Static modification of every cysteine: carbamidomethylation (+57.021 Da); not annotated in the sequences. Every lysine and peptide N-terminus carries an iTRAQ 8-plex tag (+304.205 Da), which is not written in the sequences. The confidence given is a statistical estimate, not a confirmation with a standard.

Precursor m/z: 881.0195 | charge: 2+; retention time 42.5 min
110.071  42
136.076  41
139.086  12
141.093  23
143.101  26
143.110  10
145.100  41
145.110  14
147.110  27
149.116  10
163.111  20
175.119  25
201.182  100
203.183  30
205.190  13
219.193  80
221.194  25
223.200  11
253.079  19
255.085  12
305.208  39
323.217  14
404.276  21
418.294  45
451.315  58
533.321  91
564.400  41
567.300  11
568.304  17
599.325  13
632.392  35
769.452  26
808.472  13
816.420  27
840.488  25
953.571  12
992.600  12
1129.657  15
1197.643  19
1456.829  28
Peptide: LDVHAIEDLK
Reliability: 0.99
Elemental formula: C65[13C]14H133N19[15N]2O23 | Monoisotopic mass: 1760.0294 Da | Precursor error: -2.8 ppm | Share of listed intensity explained: 39% | Order not fixed by the main ion series: E7-D8
Identified fragments: 451.315: y1, 564.400: y2, 808.472: y4, 992.600: y6, 1129.657: y7, 418.294: b1, 533.321: b2, 632.392: b3, 769.452: b4, 840.488: b5, 953.571: b6, 1197.643: b8, 599.325: b8^2+, 110.071: imm. H

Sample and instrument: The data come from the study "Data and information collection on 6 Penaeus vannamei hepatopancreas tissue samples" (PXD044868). This one is from Penaeus vannamei. Experimental condition: material: hepatopancreas; treatment: white spot syndrome virus infection; time: 12 h post infection. enzyme=trypsin. The mass spectrometer was Q Exactive HF.